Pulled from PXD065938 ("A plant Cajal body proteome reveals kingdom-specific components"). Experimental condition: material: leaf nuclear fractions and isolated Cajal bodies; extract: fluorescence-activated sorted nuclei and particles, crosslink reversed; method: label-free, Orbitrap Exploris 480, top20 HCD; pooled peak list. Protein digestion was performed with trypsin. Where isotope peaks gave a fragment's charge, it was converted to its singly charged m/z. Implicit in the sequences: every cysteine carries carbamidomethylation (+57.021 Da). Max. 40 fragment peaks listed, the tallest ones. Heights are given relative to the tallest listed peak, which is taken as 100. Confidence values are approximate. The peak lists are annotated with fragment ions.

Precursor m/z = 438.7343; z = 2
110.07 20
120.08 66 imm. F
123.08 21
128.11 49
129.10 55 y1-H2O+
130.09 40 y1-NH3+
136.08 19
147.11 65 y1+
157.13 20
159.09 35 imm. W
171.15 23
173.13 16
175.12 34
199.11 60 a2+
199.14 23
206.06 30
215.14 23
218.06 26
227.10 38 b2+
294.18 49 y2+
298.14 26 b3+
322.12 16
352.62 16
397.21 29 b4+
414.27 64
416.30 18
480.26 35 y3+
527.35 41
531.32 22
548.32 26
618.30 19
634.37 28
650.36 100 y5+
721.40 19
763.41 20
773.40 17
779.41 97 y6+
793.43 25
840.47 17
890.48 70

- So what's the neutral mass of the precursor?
  Neutral mass = 2 × (m/z − 1.00728) = 875.454 Da.

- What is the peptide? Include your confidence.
  1. PEAVWFK, firm, 99%

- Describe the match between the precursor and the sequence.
  Using the theoretical m/z of 438.7343, one obtains an error of -0.1 ppm.

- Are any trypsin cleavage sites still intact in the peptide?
  It has none.

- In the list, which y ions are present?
  y1, y2, y3, y5 and y6.